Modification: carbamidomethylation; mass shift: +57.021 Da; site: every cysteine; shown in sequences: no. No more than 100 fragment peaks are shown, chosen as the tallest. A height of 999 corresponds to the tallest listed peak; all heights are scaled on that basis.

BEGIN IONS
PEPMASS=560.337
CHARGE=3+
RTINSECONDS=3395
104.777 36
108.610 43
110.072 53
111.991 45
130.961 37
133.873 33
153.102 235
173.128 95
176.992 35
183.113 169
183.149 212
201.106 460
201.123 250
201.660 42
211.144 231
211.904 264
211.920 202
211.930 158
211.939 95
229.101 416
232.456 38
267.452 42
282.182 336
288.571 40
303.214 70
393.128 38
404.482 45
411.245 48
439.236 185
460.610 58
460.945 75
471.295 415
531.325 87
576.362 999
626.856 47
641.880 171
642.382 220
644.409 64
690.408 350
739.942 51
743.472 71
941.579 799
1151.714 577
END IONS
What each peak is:
576.362  y10++
941.579  y8+
1151.714  y10+
201.106  internal PM-CO
229.101  internal PM
471.295  y8++
690.408  y12++
282.182  b3-H2O+
201.123  b2+
211.144  internal PL
642.382  y11++ isotope
183.149  internal PL-CO
439.236  internal PMPL
641.880  y11++
183.113  b2-H2O+
173.128  a2+
531.325  y4+
460.945  y12+++ isotope
743.472  y6+
303.214  y2+
644.409  y5+
460.610  y12+++
739.942  y13++
Possible identities: {"LSVPMPLPTVLLDRK": "99%"}
Mods: none
Formula: C77H135N19O20S
Bonds covered: 9 of 14
Protein match: DmX-like protein 2 (DMXL2, Q8TDJ6)
Protein positions: 480-494
Taxon: Homo sapiens
Order not shown by the fragments: L1-S2, P6-L7, P8-T9, L12-D13, R14-K15

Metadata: Organism: Homo sapiens. Sample details: strain: U2OS; material: cells; method: Q Exactive HF; fraction: F6. Enzymatic digestion was performed using trypsin. Precursors were fragmented using HCD.